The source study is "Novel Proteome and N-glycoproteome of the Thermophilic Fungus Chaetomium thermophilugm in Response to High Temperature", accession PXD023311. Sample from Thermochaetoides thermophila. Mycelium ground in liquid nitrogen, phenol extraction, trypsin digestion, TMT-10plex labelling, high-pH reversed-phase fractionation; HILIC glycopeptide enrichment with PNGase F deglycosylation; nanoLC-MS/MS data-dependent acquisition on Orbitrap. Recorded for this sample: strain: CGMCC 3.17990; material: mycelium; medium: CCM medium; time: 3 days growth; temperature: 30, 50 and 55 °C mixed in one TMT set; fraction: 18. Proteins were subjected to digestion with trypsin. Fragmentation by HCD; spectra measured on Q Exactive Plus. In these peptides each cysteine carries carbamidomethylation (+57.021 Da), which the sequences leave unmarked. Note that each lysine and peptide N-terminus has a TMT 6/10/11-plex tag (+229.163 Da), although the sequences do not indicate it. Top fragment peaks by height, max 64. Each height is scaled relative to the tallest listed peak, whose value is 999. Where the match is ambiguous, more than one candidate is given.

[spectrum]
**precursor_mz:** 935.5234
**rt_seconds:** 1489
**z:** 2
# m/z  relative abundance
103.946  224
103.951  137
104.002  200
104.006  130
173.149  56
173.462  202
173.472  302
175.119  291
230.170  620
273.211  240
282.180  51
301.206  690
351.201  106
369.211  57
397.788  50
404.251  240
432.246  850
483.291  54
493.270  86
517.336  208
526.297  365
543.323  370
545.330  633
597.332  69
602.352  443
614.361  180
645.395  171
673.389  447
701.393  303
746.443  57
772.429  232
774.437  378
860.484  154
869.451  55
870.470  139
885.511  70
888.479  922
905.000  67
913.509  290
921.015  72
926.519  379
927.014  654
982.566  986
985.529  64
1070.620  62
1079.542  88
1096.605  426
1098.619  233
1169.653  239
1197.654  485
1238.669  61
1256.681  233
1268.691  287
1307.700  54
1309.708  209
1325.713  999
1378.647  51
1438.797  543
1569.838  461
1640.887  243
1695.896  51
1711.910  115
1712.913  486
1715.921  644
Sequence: AMLGATNPLASAPGTIR (high)
Formula: C78[13C]4H141N22[15N]O24S
Theoretical neutral mass: 1869.0345 Da
Share of listed intensity explained: 80%
Bonds covered: 13 of 16
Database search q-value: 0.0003
Protein: Nucleoside diphosphate kinase (CTHT_0064950, G0SG41)
Precursor neutral mass: 1869.032 Da
Peak labels:
ion	m/z
y(14)	1325.71
y(10)	982.57
b(7)	888.48
b(2)	432.25
b(1)	301.21
prec-NH3++	927.01
b(3)	545.33
intact tag	230.17
y(15)	1438.80
y(12)	1197.65
y(16)	1569.84
b(5)	673.39
b(4)	602.35
y(11)	1096.61
prec-H2O++	926.52
b(6)	774.44
y(5)	543.32
y(5)-NH3	526.30
y(7)	701.39
y(1)	175.12
y(13)	1268.69
a(2)	404.25
a(1)	273.21
b(10)	1169.65
b(9)	1098.62
b(11)	1256.68
y(8)	772.43
b(12)-H2O	1309.71
a(3)	517.34
y(6)	614.36
a(5)	645.40
a(7)	860.48
b(7)-H2O	870.47
y(9)	885.51
y(6)-NH3	597.33
b(8)	985.53
a(9)	1070.62
b(11)-H2O	1238.67
a(6)	746.44
int. PLAS	369.21
y(14)-H2O	1307.70
int. PLA	282.18